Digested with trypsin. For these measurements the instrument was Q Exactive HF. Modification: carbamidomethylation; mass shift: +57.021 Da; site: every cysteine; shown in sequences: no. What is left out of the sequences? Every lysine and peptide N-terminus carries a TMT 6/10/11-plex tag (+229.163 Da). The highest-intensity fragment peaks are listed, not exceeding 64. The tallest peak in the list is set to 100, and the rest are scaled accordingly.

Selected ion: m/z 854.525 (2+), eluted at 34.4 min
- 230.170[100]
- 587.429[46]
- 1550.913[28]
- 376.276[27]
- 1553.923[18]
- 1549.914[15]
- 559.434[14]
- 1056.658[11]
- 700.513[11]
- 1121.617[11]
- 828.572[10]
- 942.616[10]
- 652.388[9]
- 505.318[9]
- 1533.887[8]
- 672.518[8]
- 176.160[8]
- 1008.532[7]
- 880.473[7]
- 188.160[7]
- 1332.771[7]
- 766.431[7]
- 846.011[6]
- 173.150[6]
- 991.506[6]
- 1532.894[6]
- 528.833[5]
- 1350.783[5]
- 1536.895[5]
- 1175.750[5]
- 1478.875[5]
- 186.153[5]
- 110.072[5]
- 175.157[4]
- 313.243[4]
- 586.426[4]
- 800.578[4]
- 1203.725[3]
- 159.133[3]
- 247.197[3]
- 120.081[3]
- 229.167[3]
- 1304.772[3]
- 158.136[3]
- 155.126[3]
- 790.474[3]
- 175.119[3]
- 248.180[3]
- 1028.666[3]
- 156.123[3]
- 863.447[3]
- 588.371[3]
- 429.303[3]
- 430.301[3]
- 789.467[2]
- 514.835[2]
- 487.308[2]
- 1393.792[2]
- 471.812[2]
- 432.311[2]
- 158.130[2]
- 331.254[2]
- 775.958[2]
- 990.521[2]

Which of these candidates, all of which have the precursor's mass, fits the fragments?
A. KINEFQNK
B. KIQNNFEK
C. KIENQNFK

Result: B, KIQNNFEK.

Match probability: 99%
Labelled peaks:
230.17	cleaved tag
587.43	b1
376.28	y1
559.43	a1
1056.66	b5
700.51	b2
1121.62	y7
828.57	b3
942.62	b4
652.39	y3
505.32	y2
672.52	a2
1008.53	y6
880.47	y5
1332.77	b7
766.43	y4
846.01	precursor-NH3(2+)
991.51	y6-NH3
528.83	b5(2+)
800.58	a3
1203.73	b6
120.08	imm F
1304.77	a7
1028.67	a5
863.45	y5-NH3
487.31	y2-H2O
471.81	b4(2+)
990.52	y6-H2O